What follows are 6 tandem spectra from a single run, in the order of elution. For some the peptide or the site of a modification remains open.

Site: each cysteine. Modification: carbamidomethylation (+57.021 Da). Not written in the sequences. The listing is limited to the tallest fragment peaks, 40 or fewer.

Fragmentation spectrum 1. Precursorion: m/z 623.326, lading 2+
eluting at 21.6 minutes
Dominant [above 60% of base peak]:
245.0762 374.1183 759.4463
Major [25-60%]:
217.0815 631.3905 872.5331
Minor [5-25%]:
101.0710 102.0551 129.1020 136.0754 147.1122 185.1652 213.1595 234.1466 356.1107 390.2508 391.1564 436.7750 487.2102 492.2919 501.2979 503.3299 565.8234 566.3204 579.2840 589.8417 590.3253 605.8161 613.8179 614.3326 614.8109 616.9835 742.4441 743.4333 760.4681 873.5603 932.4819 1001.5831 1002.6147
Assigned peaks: b_3 = 374.12, y_6 = 759.45, b_2 = 245.08, a_2 = 217.08, y_5 = 631.39, y_7 = 872.53, y_4 = 503.33, y_1 = 147.11, y_8 = 1001.58, prec-NH3++ = 614.81, y_1-H2O = 129.10, y_8++ = 501.30, y_3 = 390.25, y_7++ = 436.78, y_2 = 234.15, E immonium = 102.06, b_4 = 487.21, Q immonium = 101.07, b_3-H2O = 356.11, y_8-H2O++ = 492.29
Proposed peptides:
  DEEIQQLRSK, 99%
Share of listed intensity explained: 73%; From protein: Unconventional myosin-XVIIIa (MYO18A, Q92614); Location: 1260-1269; Order taken from the database: D1-E2

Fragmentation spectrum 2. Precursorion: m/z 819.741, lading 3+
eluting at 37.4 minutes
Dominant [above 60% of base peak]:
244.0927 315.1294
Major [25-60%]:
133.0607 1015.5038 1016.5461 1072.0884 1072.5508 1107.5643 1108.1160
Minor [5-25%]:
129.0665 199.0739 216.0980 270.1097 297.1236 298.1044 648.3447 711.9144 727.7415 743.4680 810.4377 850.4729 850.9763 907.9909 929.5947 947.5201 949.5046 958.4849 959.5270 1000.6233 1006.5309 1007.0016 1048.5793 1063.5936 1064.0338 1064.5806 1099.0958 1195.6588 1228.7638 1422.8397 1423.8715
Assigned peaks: b_2 = 244.09, b_3 = 315.13, y_18++ = 1015.50, y_20++ = 1107.56, y_17++ = 958.48, a_2 = 216.10, b_3-NH3 = 298.10
Proposed peptides:
  NQ[Deamidated]ALNTDNYGHDLASVQALQRK, 30%
  N[Deamidated]QALNTDNYGHDLASVQALQRK, 25%
Positional isomers that this scan does not fully resolve.

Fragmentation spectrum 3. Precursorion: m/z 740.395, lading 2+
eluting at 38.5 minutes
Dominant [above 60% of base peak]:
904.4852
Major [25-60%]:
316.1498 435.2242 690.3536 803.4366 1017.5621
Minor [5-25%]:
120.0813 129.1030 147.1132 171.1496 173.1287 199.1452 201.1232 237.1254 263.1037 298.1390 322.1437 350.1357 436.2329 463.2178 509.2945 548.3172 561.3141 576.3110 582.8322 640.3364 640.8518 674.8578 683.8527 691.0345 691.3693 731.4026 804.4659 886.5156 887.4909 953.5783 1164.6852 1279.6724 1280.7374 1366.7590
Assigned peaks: y_8 = 904.49, y_9 = 1017.56, b_3 = 316.15, y_7 = 803.44, y_6 = 690.35, a_4 = 435.22, b_4 = 463.22, y_12++ = 683.85, y_5 = 561.31, b_2 = 201.12, y_11 = 1279.67, y_11++ = 640.34, b_3-H2O = 298.14, internal SDF = 350.14, a_2 = 173.13, F immonium = 120.08, y_12-H2O++ = 674.86, b_5 = 576.31, y_1 = 147.11, y_10++ = 582.83, internal DF = 263.10, y_9++ = 509.29, y_1-H2O = 129.10
Proposed peptides:
  LSDFLTLEGRNSK, 99%
Share of listed intensity explained: 77%; From protein: Nesprin-2 (SYNE2, Q8WXH0); Location: 1878-1890; Order taken from the database: G9-S12

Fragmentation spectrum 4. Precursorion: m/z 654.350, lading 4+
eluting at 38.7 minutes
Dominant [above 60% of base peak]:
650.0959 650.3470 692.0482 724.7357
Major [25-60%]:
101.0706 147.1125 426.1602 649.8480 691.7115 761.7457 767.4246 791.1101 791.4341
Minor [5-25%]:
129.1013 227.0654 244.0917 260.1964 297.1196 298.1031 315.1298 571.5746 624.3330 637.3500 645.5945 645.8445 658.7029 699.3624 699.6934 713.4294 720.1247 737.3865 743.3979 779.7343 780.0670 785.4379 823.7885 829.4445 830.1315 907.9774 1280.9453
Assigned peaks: prec-NH3++++ isotope = 650.35, prec-NH3++++ = 650.10, y_17+++ isotope = 692.05, y_18+++ = 724.74, a_1 = 101.07, y_17+++ = 691.71, prec-H2O++++ = 649.85, y_19+++ = 767.42, y_1 = 147.11, y_20+++ = 791.11, b_4-NH3 = 426.16, y_21+++ = 829.44, y_2 = 260.20, b_3 = 315.13, b_2 = 244.09, y_6 = 713.43, b_7-NH3 = 737.39, y_11-H2O++ = 637.35, b_3-NH3 = 298.10, y_1-H2O = 129.10, b_2-NH3 = 227.07, b_3-H2O = 297.12
Proposed peptides:
  QDAQVVLYRSYRHGDLPDIQIK, 90%
Share of listed intensity explained: 73%; From protein: DNA-dependent protein kinase catalytic subunit (PRKDC, P78527); Location: 2765-2786; Order taken from the database: V6-L16, P17-Q20

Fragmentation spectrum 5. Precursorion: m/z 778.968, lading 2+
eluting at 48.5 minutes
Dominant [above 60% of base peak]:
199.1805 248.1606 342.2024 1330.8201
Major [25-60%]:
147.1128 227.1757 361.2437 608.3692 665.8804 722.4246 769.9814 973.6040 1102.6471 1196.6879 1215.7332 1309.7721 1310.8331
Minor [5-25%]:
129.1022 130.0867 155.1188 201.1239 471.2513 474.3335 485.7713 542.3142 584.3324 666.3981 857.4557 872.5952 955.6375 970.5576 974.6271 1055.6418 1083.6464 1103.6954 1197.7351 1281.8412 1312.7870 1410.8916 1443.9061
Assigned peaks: b_3 = 342.20, a_2 = 199.18, y_2 = 248.16, y_9 = 1102.65, b_10 = 1196.69, b_11 = 1309.77, b_2 = 227.18, y_12++ = 722.42, y_1 = 147.11, y_8 = 973.60, y_10 = 1215.73, y_10++ = 608.37, y_3 = 361.24, y_11++ = 665.88, y_1-NH3 = 130.09, y_1-H2O = 129.10, y_4 = 474.33, b_5 = 584.33
Proposed peptides:
  LLDLETERILLTK, 99%
Share of listed intensity explained: 66%; From protein: Golgin subfamily A member 4 (GOLGA4, Q13439); Location: 828-840; Order taken from the database: T6-I9

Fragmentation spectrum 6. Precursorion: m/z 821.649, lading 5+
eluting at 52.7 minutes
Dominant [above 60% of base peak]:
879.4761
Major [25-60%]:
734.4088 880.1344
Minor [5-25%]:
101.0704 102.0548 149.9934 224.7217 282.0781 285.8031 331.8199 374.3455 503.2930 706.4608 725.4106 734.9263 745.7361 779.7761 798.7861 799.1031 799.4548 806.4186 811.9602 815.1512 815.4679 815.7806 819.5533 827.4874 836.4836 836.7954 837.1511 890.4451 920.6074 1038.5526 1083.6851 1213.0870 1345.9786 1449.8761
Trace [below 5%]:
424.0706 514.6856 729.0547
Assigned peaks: y_13++ = 734.41, b_23+++ = 799.10, b_24+++ = 836.80, b_15++ = 811.96, y_13-H2O++ = 725.41, y_6 = 706.46, E immonium = 102.05
Proposed peptides:
  [Carbamyl]-PGSPPREVVPRPRPGVTEATITGLEPGTEYTIYVIALK, 60%

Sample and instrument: The sample derives from Homo sapiens. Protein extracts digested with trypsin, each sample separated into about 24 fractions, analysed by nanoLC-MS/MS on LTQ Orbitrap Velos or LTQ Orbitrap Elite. Protease for the digest: trypsin. Fragment ions were generated by HCD.